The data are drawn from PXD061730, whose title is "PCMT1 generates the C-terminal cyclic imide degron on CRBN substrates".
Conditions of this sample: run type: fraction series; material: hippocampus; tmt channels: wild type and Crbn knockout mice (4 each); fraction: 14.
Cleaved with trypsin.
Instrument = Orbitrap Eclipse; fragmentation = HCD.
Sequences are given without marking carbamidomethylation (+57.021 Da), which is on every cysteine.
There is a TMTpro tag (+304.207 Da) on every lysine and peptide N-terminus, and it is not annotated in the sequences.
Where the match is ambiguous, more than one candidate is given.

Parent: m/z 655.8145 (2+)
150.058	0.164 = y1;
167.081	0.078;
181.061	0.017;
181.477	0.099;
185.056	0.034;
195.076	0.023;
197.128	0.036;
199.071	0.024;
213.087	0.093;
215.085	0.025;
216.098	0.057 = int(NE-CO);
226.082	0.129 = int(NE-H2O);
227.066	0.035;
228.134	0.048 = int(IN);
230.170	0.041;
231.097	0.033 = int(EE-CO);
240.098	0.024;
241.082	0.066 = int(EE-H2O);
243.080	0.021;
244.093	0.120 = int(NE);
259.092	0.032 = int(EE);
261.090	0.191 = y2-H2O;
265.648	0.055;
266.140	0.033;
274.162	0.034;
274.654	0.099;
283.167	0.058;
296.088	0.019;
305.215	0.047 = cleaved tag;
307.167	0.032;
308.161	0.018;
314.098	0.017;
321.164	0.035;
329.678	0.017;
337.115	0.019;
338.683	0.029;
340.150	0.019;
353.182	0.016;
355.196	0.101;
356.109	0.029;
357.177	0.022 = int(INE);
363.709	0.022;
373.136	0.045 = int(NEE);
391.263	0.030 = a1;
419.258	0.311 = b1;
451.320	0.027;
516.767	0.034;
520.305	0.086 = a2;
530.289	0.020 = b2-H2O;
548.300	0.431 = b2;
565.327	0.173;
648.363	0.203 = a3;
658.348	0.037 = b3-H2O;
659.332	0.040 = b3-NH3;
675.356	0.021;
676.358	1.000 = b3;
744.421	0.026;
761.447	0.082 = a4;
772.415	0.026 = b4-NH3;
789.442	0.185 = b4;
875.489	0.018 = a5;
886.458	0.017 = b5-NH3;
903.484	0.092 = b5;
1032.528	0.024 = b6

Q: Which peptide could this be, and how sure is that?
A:
1. NEQINEEM: high